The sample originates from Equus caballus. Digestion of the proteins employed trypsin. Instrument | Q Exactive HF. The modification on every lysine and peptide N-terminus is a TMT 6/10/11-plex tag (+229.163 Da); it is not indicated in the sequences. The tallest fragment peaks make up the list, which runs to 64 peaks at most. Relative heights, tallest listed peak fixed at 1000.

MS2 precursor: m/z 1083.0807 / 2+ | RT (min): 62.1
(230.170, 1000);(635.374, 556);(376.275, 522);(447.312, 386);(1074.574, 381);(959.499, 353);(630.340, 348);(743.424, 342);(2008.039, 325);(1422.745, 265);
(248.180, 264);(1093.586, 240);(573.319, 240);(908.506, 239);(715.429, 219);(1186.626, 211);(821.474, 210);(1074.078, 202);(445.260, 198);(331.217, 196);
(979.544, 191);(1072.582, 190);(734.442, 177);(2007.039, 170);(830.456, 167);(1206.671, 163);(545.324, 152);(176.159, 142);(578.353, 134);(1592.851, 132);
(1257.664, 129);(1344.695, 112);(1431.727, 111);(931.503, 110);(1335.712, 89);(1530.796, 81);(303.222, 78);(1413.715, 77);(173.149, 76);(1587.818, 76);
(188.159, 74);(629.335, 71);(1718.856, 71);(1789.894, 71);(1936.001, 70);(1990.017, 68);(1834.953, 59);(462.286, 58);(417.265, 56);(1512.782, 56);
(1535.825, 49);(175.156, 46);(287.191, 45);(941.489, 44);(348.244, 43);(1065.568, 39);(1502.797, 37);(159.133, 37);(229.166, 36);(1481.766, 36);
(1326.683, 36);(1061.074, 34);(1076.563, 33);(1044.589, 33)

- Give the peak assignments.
  y1 +K: 376.275
y2 +A: 447.312
y3 +M: 578.353
y4 +G: 635.374
y5 +V: 734.442
y6 +S: 821.474
y7 +S: 908.506
y8 +A: 979.544
y9 +N: 1093.586
y10 +L: 1206.671
y11 +E: 1335.712
y12 +S: 1422.745
y13 +I: 1535.825
y14 +G: 1592.851
y16 +NQ: 1834.953
b1 +T: 331.217
b2 +N: 445.260
b3 +Q: 573.319
b4 +G: 630.340
b5 +I: 743.424
b6 +S: 830.456
b7 +E: 959.499
b8 +L: 1072.582
b9 +N: 1186.626
b10 +A: 1257.664
b11 +S: 1344.695
b12 +S: 1431.727
b13 +V: 1530.796
b14 +G: 1587.818
b15 +M: 1718.856
b16 +A: 1789.894
y9-17: 1076.563
b7-18: 941.489
b11-18: 1326.683
b12-18: 1413.715
b13-18: 1512.782
a1: 303.222
a2: 417.265
a3: 545.324
a5: 715.429
a7: 931.503
a8: 1044.589
a13: 1502.797
precursor-18^2+: 1074.078
precursor-17^2+: 1074.574
whole tag: 230.170

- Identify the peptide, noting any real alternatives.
  TNQGISELNASSVGMAK
How sure: 0.99

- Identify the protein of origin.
  Phosphorylase b kinase regulatory subunit (PHKA1, A0A3Q2IC82), residues 190 to 206.